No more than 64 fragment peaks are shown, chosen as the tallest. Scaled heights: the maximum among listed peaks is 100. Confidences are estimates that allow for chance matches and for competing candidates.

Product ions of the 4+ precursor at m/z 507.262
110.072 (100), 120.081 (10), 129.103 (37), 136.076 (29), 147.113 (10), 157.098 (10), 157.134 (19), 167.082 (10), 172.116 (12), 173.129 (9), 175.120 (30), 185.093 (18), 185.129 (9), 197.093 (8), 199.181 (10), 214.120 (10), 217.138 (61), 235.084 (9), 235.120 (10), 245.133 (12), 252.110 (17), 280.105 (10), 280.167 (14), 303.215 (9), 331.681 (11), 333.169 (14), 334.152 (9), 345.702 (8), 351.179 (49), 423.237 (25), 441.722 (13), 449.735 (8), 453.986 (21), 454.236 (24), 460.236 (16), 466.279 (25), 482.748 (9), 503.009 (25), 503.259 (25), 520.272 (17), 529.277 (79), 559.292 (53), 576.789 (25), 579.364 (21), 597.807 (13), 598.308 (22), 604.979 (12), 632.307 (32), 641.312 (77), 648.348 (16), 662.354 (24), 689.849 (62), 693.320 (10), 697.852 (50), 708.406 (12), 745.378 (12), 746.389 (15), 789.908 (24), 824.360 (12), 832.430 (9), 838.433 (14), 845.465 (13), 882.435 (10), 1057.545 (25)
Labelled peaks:
110.072  immonium H
136.076  immonium Y
157.098  internal-PS-CO
167.082  internal-PS-H2O
175.120  y1
185.093  internal-PS
197.093  b2-NH3
214.120  b2
235.120  internal-HP
252.110  internal-NH
303.215  y2
333.169  b3-H2O
334.152  b3-NH3
345.702  y5-H2O^2
351.179  b3
423.237  y6^2
453.986  y15^4
454.236  y15^4 13C
460.236  y11^3
466.279  y3
503.009  precursor-NH3^4
503.259  precursor-NH3^4 13C
520.272  y8-H2O^2
529.277  y8^2
559.292  y14^3
579.364  y4
597.807  y9^2
604.979  y15^3
648.348  b6
689.849  y11^2
708.406  y5
746.389  y12^2
789.908  y13^2
832.430  b8
838.433  y14^2
845.465  y6
1057.545  y8
Best hit: VNHPSLPSHPDHELYKR
Confidence: 0.99
Modified residues: none
Elemental formula: C90H136N28O26
Monoisotopic mass: 2025.0181 Da
Intensity explained: 62%
Cleavages seen: 13 of 16
Measured neutral mass: 2025.019 Da

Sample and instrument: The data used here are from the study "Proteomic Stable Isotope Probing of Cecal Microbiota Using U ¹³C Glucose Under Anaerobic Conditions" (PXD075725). Sample details: organism: mouse cecal microbiota; treatment: 100% U-13C glucose labelling; medium: deoxygenated M9 medium with 0.3 g/L sodium thioglycolate; setting: anaerobic incubation. Peptides were produced with trypsin as the protease. Instrument: Orbitrap Fusion Lumos; fragmentation: HCD.